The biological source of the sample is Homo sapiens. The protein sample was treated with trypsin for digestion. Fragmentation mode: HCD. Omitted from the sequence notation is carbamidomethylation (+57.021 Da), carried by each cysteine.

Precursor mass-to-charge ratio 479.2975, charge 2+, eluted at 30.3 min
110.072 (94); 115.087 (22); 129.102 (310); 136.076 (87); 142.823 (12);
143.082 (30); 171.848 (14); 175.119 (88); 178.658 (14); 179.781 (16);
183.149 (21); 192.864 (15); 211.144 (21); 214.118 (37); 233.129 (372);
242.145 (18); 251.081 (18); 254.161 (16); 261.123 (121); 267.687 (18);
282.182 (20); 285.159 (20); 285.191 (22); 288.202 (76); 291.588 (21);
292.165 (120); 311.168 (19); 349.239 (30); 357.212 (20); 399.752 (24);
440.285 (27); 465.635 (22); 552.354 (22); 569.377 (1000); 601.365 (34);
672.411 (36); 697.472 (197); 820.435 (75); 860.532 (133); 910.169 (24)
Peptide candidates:
* PYKPIALR (confidence 0.98)
Modified residues: none; Formula: C46H76N12O10; Theoretical neutral mass: 956.5807 Da; Mass error: -0.3 ppm; Intensity explained: 71%; Bond coverage: 5 of 7; Protein: Metastasis-associated protein MTA1 (MTA1, Q13330); Protein positions: 684-691; Taxon: Homo sapiens; Precursor neutral mass: 956.580 Da; Residues whose order the peaks leave open: P4-A6
Annotation: immonium Y (136.076), y1 (175.119), PI-CO internal (183.149), PI internal (211.144), a2 (233.129), b2 (261.123), PIA internal (282.182), y5++ (285.191), y2 (288.202), YK internal (292.165), y6++ (349.239), y5-NH3 (552.354), y5 (569.377), y6 (697.472), y7 (860.532)